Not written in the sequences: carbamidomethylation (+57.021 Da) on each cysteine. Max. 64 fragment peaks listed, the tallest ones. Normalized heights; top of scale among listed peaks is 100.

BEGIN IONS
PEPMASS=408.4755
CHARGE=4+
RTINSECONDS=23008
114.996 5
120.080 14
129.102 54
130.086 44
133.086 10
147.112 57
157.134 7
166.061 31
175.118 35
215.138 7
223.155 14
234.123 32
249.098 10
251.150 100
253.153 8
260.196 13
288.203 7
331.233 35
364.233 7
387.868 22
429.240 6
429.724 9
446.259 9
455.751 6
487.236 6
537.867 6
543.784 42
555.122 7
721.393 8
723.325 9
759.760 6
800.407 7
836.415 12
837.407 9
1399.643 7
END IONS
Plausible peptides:
1) LHIEVEHLDVDAIK 99%
Monoisotopic mass: 1629.8726 Da | Precursor error: +0.2 ppm | Cleavages seen: 9 of 13 | Source protein: Selenoprotein O (TRIADDRAFT_21587, B3RPL3) | Precursor neutral mass: 1629.873 Da
Explained peaks: y1+ 147.112, y2+ 260.196, y3+ 331.233, y4+ 446.259, y8++ 455.751, b2+ 251.150, b3+ 364.233, b6+ 721.393, b7++ 429.724, b9++ 543.784, y1-H2O+ 129.102, y1-NH3+ 130.086, y4-NH3+ 429.240, a2+ 223.155

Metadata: The sample is from Trichoplax sp. H2. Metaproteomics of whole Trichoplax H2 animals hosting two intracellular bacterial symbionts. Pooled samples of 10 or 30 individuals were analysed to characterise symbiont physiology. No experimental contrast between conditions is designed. Recorded for this sample: material: whole animals. Enzymatic digestion was performed using trypsin. Data were collected with HCD fragmentation on Q Exactive.